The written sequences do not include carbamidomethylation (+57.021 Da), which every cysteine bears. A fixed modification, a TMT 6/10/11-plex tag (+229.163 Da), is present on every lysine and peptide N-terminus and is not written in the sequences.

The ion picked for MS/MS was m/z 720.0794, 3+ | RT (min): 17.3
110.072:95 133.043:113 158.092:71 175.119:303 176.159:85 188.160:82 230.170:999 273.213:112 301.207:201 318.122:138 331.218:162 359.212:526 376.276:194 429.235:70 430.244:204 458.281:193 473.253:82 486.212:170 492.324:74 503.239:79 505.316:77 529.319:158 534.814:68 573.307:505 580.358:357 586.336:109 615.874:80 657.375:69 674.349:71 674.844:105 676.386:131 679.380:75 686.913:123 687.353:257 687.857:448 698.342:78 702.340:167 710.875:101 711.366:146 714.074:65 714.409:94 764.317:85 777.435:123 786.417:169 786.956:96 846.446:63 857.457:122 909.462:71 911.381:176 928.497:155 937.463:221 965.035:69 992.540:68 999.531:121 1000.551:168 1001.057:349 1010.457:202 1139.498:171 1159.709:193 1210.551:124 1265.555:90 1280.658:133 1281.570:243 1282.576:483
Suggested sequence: ENLAEAAAPAKEEK, probability 0.99
Modified residues: only the fixed ones
Monoisotopic mass: 2157.2250 Da
Mass error: -4.0 ppm
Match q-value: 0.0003
Protein match: Paralemmin-1 (PALM, Q9YGL6)
Residues: 108-121
Species: Gallus gallus
Observed mass: 2157.216 Da
Order taken from the database: P9-E12
Peaks accounted for: 230.170 intact tag, 331.218 a1, 359.212 b1, 376.276 y1, 473.253 b2, 505.316 y2, 580.358 y6²⁺, 586.336 b3, 615.874 y7²⁺, 657.375 b4, 686.913 y9²⁺, 714.074 precursor-H2O³⁺, 714.409 precursor-NH3³⁺, 786.417 b5, 786.956 y11²⁺, 857.457 b6, 928.497 b7, 999.531 b8, 1159.709 y6
Another precursor seems to contribute: AEVFTCPACR (2+), giving 175.119 y1, 503.239 y4, 529.319 b3, 676.386 b4, 764.317 y6, 777.435 b5, 911.381 y7, 937.463 b6, 1010.457 y8, 1139.498 y9

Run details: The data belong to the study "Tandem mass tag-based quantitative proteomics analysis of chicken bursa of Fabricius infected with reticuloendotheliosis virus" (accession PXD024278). Sample: Gallus gallus. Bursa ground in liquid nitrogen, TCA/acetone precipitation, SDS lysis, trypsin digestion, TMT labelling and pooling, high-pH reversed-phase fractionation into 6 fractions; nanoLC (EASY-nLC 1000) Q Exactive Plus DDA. Proteins were subjected to digestion with trypsin. Instrument = Q Exactive Plus; fragmentation = HCD.